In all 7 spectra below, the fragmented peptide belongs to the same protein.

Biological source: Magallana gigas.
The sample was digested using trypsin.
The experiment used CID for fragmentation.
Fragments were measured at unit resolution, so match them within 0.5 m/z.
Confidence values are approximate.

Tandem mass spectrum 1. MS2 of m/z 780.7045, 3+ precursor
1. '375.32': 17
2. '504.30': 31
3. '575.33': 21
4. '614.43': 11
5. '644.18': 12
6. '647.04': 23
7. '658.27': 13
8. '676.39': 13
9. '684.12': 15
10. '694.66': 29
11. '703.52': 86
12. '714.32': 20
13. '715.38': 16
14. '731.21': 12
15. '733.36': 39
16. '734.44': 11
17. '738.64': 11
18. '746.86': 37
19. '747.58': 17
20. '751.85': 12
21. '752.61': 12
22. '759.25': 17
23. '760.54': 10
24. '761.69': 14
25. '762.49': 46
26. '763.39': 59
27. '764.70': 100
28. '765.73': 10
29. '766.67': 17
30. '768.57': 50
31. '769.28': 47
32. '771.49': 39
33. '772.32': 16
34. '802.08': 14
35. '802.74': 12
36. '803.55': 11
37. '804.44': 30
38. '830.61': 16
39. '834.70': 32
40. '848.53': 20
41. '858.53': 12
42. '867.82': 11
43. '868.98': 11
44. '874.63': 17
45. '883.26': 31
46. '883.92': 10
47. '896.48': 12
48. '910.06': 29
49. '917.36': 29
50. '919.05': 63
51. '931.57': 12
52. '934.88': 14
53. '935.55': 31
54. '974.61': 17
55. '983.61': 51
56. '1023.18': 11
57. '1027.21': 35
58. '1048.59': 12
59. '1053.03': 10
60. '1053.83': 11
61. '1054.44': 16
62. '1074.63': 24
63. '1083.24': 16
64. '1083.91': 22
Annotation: y(3) = 375.32, y(4) = 504.30, y(5) = 575.33, y(6) = 676.39, b(12)++ = 703.52, b(7)-NH3 = 714.32, b(7) = 731.21, y(7) = 733.36, y(7) 13C = 734.44, b(13)++ = 746.86, b(14)++ = 804.44, y(8) = 848.53, b(16)++ = 883.26, b(17)++ = 919.05, y(9) = 935.55, b(18)++ = 983.61, b(19)++ = 1027.21, y(10) = 1048.59, b(20)++ = 1083.91
Suggested sequence: DNDGDTLRYELLSDGTAESIR
Certainty: 99%

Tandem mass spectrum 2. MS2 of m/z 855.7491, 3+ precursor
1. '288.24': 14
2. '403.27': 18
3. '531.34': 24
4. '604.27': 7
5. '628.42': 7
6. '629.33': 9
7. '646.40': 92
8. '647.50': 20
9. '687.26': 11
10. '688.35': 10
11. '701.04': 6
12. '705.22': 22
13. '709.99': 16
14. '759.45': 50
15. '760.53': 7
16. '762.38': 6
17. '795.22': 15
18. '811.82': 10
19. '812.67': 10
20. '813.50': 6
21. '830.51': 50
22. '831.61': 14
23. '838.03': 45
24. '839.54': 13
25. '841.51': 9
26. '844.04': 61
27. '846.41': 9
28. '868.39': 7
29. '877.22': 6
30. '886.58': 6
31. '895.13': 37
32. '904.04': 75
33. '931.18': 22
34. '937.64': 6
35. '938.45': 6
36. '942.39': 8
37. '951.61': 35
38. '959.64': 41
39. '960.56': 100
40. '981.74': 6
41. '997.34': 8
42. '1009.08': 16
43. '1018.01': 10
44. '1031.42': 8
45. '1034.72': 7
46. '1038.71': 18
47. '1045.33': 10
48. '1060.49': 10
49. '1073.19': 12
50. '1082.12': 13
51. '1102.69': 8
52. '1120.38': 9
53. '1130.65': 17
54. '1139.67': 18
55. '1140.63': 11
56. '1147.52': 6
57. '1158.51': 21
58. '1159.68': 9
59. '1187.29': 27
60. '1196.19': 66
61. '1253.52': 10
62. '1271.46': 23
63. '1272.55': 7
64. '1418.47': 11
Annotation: y(2) = 288.24, y(3) = 403.27, y(4) = 531.34, b(6) = 604.27, y(5)-H2O = 628.42, y(5)-NH3 = 629.33, y(5) = 646.40, y(5) 13C = 647.50, b(7)-H2O = 687.26, b(14)-H2O++ = 701.04, b(7) = 705.22, b(14)++ = 709.99, y(6) = 759.45, y(6) 13C = 760.53, y(7) = 830.51, y(7) 13C = 831.61, b(17)++ = 868.39, b(18)-H2O++ = 895.13, b(18)++ = 904.04, y(17)++ = 931.18, b(19)-H2O++ = 951.61, y(8) = 959.64, b(19)++ = 960.56, y(18)++ = 981.74, b(20)-H2O++ = 1009.08, b(20)++ = 1018.01, y(19)++ = 1038.71, y(9) = 1060.49, b(21)-H2O++ = 1073.19, b(21)++ = 1082.12, b(22)-H2O++ or y(10)-NH3 = 1130.65, b(22)++ = 1139.67, y(10) = 1147.52, b(12) = 1158.51, b(12) 13C = 1159.68, b(23)-H2O++ = 1187.29, b(23)++ = 1196.19
Suggested sequence: SATTENTPDGAIIFSTEAIDQDLR
Certainty: 99%

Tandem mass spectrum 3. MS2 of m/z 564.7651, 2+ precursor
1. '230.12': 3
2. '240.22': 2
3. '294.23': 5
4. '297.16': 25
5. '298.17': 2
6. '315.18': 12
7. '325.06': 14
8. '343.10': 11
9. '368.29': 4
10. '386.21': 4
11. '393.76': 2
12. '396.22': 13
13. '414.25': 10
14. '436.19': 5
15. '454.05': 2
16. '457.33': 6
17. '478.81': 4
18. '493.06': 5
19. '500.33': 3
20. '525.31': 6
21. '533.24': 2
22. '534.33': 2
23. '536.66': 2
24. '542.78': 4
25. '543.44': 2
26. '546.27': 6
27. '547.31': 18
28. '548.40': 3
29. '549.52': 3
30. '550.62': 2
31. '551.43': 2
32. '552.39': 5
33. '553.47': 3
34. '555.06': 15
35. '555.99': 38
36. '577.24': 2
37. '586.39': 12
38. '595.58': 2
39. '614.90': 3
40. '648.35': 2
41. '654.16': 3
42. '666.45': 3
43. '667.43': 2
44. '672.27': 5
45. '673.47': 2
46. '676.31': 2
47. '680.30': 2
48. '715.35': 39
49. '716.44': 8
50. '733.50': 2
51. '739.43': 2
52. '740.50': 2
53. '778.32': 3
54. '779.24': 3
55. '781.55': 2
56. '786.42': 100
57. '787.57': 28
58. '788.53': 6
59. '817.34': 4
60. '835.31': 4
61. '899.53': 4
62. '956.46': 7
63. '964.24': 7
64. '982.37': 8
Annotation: b(3) = 230.12, y(2) = 294.23, a(4) = 315.18, b(4)-H2O = 325.06, b(4) = 343.10, a(5) = 386.21, y(6)++ = 393.76, b(5)-H2O = 396.22, b(5) = 414.25, y(3) = 457.33, y(8)++ = 478.81, b(6)-H2O = 525.31, precursor-H2O++ = 555.99, y(4) = 586.39, b(7) = 672.27, b(7) 13C = 673.47, y(5) = 715.35, y(5) 13C = 716.44, y(6) = 786.42, y(6) 13C = 787.57, b(8)-H2O = 817.34, b(8) = 835.31, y(7) = 899.53, y(8) = 956.46, b(9) = 982.37
Suggested sequence: GDGLAEEYFK
Certainty: 99%

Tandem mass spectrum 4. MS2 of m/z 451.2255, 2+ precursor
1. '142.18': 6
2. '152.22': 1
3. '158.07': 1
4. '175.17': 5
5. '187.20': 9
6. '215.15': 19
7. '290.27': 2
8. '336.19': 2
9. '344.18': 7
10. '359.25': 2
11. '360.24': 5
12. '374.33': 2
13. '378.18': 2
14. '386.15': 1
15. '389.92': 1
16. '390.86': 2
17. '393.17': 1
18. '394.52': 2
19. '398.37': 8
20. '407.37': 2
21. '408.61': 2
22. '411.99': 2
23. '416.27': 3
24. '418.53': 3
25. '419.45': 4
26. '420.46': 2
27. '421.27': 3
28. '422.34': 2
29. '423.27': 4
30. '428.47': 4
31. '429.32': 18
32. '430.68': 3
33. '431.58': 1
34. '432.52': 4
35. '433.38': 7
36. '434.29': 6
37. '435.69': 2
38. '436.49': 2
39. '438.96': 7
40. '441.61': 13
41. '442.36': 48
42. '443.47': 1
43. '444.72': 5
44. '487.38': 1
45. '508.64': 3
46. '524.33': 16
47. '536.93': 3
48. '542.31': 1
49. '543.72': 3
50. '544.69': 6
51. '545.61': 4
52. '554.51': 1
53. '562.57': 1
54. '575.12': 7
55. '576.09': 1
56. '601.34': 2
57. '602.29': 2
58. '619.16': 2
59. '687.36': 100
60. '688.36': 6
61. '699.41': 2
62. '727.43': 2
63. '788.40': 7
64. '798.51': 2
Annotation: y(1) = 175.17, a(2) = 187.20, b(2) = 215.15, y(5)++ = 344.18, b(3)-H2O = 360.24, a(4) = 421.27, precursor-H2O++ = 442.36, y(4) = 524.33, y(5) = 687.36, y(5) 13C = 688.36, y(6) = 788.40
Suggested sequence: ITYAYDR
Certainty: 95%

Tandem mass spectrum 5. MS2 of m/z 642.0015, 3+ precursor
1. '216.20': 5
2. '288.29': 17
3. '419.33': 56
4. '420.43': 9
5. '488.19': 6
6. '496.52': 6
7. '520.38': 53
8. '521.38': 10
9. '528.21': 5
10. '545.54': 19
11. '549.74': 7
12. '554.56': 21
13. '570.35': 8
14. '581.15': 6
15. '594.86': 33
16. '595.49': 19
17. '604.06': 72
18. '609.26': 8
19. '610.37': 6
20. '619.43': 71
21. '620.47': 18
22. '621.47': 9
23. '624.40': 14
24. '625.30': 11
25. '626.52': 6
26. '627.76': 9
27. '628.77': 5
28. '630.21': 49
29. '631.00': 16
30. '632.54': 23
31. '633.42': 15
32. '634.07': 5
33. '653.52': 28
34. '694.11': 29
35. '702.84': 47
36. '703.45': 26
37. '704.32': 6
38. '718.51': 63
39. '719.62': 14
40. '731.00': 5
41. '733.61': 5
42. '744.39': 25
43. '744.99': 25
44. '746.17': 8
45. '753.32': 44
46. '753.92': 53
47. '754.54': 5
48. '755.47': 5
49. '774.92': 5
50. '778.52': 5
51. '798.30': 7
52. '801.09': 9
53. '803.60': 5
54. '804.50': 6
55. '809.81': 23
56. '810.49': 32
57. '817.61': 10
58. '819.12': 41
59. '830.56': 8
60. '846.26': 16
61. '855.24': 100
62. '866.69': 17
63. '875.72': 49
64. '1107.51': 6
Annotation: b(2) = 216.20, y(2) = 288.29, y(3) = 419.33, y(3) 13C = 420.43, y(4) = 520.38, y(4) 13C = 521.38, b(5) = 528.21, b(10)-H2O++ = 545.54, b(10)++ = 554.56, b(11)-H2O++ = 594.86, b(11)++ = 604.06, y(5) = 619.43, y(5) 13C = 620.47, b(12)++ = 653.52, b(13)-H2O++ = 694.11, b(13)++ = 702.84, y(6) = 718.51, y(6) 13C = 719.62, b(7)-H2O or b(14)-H2O++ = 744.39, b(14)++ = 753.32, y(7) = 817.61, b(15)++ = 819.12, y(15)-H2O++ = 846.26, y(15)++ = 855.24, b(16)-H2O++ = 866.69, b(16)++ = 875.72, b(10) = 1107.51
Suggested sequence: NTPSKYAETDVVVTMLR
Certainty: 99%

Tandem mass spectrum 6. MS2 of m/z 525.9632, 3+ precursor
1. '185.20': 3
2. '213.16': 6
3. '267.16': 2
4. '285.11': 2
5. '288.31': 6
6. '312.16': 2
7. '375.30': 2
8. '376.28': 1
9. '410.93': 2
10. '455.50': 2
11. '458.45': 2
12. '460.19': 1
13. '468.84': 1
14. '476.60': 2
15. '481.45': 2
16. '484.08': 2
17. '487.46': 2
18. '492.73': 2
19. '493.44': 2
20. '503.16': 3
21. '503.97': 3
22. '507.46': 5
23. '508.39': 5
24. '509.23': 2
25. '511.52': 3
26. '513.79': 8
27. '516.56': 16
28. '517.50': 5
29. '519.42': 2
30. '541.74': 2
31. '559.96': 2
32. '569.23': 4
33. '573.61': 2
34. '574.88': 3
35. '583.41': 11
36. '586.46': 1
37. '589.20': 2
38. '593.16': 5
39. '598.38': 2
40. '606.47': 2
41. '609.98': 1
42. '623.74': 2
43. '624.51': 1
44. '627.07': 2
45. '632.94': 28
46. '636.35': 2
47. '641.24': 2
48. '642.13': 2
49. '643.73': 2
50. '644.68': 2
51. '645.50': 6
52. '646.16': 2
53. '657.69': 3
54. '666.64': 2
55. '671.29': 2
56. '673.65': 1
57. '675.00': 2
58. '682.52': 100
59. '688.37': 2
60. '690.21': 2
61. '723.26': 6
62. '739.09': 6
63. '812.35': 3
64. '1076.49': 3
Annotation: a(2) = 185.20, b(2) = 213.16, y(2) = 288.31, b(3) = 312.16, y(10)++ = 583.41, y(11)++ = 632.94, y(12)++ = 682.52, y(13)++ = 739.09, b(10) = 1076.49
Suggested sequence: VLVVTYGTDKPDLR
Certainty: 99%

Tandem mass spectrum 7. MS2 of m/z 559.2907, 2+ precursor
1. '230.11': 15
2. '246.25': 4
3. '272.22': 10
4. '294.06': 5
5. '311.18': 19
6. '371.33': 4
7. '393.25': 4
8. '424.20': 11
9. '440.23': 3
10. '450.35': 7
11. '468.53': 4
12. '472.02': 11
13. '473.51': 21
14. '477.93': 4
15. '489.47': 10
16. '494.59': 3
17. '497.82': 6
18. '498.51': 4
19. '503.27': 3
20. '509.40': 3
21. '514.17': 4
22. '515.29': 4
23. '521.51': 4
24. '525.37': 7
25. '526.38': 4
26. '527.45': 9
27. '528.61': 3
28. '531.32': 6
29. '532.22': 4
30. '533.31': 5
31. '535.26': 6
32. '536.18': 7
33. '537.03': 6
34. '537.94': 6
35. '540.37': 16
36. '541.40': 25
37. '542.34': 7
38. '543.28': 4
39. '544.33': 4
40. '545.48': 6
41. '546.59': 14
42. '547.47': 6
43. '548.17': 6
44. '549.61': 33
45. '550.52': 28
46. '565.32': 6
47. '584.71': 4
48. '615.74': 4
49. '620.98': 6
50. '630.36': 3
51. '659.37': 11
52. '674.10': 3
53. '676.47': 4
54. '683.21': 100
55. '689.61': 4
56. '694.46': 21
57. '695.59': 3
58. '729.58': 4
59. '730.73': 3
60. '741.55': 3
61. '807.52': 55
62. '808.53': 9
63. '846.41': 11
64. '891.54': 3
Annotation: y(2) = 272.22, b(2) = 311.18, y(3) = 371.33, b(3) = 424.20, y(4)-H2O = 450.35, b(4)-H2O = 535.26, y(5) = 565.32, y(6)-H2O = 676.47, y(6) = 694.46, y(6) 13C = 695.59, y(7) = 807.52, y(7) 13C = 808.53, b(7) = 846.41
Suggested sequence: YM(+15.99)IEPPVPR
Certainty: 99%

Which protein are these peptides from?
Protocadherin Fat 4 (CGI_10011029, K1QB61).